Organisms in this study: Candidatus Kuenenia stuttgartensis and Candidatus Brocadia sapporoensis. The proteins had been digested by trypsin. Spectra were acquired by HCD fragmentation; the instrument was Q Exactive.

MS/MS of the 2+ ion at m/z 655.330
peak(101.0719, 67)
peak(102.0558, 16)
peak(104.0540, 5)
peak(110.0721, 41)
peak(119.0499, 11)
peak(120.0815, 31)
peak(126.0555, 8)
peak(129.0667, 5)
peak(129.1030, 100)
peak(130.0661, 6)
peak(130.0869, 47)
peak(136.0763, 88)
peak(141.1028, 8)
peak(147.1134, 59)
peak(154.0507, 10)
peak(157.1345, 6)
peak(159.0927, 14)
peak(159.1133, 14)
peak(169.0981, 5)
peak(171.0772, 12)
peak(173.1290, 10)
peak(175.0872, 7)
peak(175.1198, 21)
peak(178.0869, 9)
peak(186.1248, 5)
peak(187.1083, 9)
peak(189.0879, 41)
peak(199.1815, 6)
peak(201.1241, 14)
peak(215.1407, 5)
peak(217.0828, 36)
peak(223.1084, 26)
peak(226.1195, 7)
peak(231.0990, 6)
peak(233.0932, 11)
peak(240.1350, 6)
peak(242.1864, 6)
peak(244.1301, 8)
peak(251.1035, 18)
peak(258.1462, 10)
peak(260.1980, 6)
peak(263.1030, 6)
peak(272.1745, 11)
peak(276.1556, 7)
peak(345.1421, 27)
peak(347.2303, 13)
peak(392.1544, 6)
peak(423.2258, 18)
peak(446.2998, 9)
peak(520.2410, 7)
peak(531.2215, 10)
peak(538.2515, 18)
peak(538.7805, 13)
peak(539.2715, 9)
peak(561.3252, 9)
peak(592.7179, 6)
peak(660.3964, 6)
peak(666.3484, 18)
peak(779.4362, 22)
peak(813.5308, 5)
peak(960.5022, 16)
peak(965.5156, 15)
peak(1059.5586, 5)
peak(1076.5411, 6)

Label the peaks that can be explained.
{"y1-18": 129.1030, "immonium Q": 101.0719, "y1": 147.1134, "y1-17": 130.0869, "a2": 189.0879, "b2": 217.0828, "immonium F": 120.0815, "b3": 345.1421, "y6": 779.4362, "y4": 538.2515, "y5": 666.3484, "y3": 423.2258, "immonium E": 102.0558, "y7": 965.5156, "immonium W": 159.0927, "y8-17^2": 538.7805, "b4": 531.2215, "y2-18": 258.1462, "y4-18": 520.2410, "y2": 276.1556, "y8-17": 1076.5411}

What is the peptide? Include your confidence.
SEQWLKDFEK - very strong, 99%
Probable co-eluting peptide: YSVGDQVDVSIK [z=2] - b2 251.1035, y2 260.1980, y3 347.2303, y4 446.2998, y5 561.3252, y6 660.3964, y9 960.5022